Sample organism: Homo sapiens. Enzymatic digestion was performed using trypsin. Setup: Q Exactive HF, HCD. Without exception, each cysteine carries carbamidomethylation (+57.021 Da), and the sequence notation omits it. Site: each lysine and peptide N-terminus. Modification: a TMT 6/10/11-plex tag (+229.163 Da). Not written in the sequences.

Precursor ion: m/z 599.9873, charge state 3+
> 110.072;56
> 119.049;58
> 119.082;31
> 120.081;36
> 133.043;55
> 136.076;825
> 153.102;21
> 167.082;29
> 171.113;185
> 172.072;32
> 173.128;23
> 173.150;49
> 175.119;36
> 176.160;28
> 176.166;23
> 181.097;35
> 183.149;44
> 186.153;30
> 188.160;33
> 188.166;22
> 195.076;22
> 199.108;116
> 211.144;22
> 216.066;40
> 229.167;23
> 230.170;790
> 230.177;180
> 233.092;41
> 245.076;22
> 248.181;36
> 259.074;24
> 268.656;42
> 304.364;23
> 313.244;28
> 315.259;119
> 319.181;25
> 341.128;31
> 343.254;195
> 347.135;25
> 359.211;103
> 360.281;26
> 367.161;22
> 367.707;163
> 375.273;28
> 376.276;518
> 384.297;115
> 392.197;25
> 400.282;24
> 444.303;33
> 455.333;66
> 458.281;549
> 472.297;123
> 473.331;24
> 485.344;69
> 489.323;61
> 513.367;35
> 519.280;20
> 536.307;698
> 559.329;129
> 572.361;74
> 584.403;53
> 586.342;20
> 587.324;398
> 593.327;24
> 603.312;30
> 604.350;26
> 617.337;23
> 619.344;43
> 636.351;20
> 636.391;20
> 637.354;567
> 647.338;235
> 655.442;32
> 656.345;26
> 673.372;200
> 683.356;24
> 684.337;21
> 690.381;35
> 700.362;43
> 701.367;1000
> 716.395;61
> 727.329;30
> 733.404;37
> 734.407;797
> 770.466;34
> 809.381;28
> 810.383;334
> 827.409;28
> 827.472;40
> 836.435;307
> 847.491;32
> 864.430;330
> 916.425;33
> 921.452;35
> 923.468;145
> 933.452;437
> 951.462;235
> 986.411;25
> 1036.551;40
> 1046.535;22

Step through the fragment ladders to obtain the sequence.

Precursor m/z = 599.9873, charge = 3+, neutral mass = 1796.940 Da.

y fragments, read from the C-terminus, starting with one water and one proton (19.018):
y1 376.276: +357.258 = K(+229.16)
y2 536.307: +160.031 = C(+57.02)
y3 637.354: +101.047 = T
y4 734.407: +97.053 = P
y5 847.491: +113.084 = L/I
How far from the last y ion to MH+? 950.46 = unidentified residues

b ladder as read from the N-terminus, with a proton (1.007) as the base:
b1 343.254: +342.247 = L/I with the terminal +229.16
b2 458.281: +115.027 = D
b3 587.324: +129.043 = E
b4 701.367: +114.043 = N
b5 864.430: +163.063 = Y
b6 951.462: +87.032 = S

Peptide: IDENYSLPTCK | calculated mass: 1796.938 Da. The mass differences alone cannot distinguish L from I.

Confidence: 99%
Matched peaks:
701.367,b4
136.076,imm. Y
734.407,y4
230.170,tag ion
536.307,y2
637.354,y3
458.281,b2
376.276,y1
933.452,b6-H2O
587.324,b3
864.430,b5
836.435,a5
951.462,b6
673.372,a4
343.254,b1
171.113,int. PT-CO
367.707,y4^2
923.468,a6
559.329,a3
315.259,a1
199.108,int. PT
716.395,y4-H2O
133.043,imm. C(cam)
183.149,int. LP-CO
619.344,y3-H2O
268.656,y2^2
181.097,int. PT-H2O
847.491,y5
319.181,y3^2
683.356,b4-H2O
211.144,int. LP
1046.535,b7-H2O
245.076,int. DE
684.337,b4-NH3
519.280,y2-NH3